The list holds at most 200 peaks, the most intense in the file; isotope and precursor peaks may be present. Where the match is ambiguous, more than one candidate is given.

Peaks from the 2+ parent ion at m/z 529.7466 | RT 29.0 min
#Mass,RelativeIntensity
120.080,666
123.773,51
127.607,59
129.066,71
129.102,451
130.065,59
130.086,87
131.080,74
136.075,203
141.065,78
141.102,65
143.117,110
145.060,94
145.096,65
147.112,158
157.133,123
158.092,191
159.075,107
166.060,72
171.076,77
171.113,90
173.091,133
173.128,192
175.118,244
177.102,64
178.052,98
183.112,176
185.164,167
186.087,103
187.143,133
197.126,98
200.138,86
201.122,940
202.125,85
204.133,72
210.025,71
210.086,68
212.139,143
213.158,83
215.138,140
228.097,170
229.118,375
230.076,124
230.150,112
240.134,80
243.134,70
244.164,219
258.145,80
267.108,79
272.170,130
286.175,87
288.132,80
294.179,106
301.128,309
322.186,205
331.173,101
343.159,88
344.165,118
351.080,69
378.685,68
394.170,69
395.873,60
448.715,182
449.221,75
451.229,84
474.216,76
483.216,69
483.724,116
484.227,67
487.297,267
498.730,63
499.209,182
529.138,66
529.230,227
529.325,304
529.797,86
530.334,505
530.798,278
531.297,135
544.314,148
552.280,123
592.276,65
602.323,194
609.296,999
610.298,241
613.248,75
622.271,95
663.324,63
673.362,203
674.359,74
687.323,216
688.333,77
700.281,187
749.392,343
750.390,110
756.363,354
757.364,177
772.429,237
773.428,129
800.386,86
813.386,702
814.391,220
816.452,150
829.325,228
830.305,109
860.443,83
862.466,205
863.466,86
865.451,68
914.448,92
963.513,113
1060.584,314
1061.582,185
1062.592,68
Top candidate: GSTGFGTEFR (confidence 0.99)
Precursor mass error: -4.0 ppm
Backbone bonds with an ion: 8 of 9
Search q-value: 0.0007
Neutral mass: 1057.479 Da
Stretches of unproven order: G1-S2
Fragment matches: 609.296 -> y5, 813.386 -> y7, 120.080 -> immonium F, 756.363 -> y6, 175.118 -> y1, 610.298 -> y5 iso1, 814.391 -> y7 iso1, 322.186 -> y2, 158.092 -> y1-NH3, 448.715 -> y8-H2O++, 757.364 -> y6 iso1, 228.097 -> b3-H2O, 552.280 -> y4, 145.060 -> b2, 451.229 -> y3, 449.221 -> y8-H2O++ iso1, 378.685 -> y6++, 592.276 -> y5-NH3

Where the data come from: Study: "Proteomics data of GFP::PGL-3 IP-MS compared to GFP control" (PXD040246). Organism of origin: Caenorhabditis elegans. Sample details: material: embryos; treatment: heat stress (26 °C); extract: GFP-Trap immunoprecipitation. Peptides were produced with trypsin as the protease. Recorded with HCD fragmentation (instrument: Orbitrap Exploris 480).